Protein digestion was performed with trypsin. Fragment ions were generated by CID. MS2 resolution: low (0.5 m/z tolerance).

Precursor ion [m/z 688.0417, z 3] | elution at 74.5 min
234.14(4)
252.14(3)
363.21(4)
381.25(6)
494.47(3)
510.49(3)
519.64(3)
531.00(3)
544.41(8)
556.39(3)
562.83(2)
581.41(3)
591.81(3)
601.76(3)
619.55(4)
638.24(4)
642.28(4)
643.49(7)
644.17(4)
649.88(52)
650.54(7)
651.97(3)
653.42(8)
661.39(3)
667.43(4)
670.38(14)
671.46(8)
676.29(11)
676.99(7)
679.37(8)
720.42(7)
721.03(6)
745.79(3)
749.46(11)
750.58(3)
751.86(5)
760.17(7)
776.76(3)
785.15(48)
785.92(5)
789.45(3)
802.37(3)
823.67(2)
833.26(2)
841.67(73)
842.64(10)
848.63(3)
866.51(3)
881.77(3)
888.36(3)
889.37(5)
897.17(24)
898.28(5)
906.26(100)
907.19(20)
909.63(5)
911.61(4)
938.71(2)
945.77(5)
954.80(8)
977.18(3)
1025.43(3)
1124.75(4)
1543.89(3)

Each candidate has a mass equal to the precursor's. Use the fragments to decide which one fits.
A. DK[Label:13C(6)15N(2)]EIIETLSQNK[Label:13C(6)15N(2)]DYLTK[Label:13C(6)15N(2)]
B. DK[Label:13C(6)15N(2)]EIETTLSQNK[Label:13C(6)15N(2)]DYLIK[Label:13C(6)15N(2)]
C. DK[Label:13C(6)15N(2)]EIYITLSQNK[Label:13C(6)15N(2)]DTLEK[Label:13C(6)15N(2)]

Choice B (DK[Label:13C(6)15N(2)]EIETTLSQNK[Label:13C(6)15N(2)]DYLIK[Label:13C(6)15N(2)]).

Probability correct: 99%
Annotated peaks:
| m/z | ion |
|---|---|
| 544.41 | y4 |
| 909.63 | y7 |
| 519.64 | y8²⁺ |
| 1124.75 | y9 |
| 562.83 | y9²⁺ |
| 619.55 | y10²⁺ |
| 670.38 | y11²⁺ |
| 720.42 | y12²⁺ |
| 785.15 | y13²⁺ |
| 906.26 | y15²⁺ |
| 649.88 | y16³⁺ |
| 252.14 | b2 |
| 494.47 | b4 |
| 938.71 | b8 |
| 1025.43 | b9 |
| 760.17 | b13²⁺ |
| 954.80 | b16²⁺ |
| 897.17 | y15-H2O²⁺ |
| 234.14 | b2-H2O |
| 841.67 | y14²⁺ or b14²⁺ |